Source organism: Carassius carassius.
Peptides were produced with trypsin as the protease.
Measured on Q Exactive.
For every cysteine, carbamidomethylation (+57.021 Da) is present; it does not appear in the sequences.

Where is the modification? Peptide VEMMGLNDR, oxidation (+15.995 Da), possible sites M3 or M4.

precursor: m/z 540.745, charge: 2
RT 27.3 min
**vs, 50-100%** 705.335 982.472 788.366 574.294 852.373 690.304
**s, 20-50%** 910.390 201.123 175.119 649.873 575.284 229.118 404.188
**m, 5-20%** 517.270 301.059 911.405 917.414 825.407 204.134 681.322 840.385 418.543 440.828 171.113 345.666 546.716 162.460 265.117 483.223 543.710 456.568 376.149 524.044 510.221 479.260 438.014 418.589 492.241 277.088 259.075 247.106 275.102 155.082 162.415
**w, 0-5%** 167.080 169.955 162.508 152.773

The ion evidence from b(3) at 376.149 and y(6) at 705.335 matches a modified M3 and not a modification on M4. The site is M3: VEM[Oxidation]MGLNDR.

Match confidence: high
Fragment matches: y(1) 175.119, a(2) 201.123, b(2) 229.118, b(3) 376.149, y(3) 404.188, y(4) 517.270, y(5) 574.294, y(6) 705.335, y(7)-CH4SO 788.366, y(7) 852.373, y(8)-CH4SO 917.414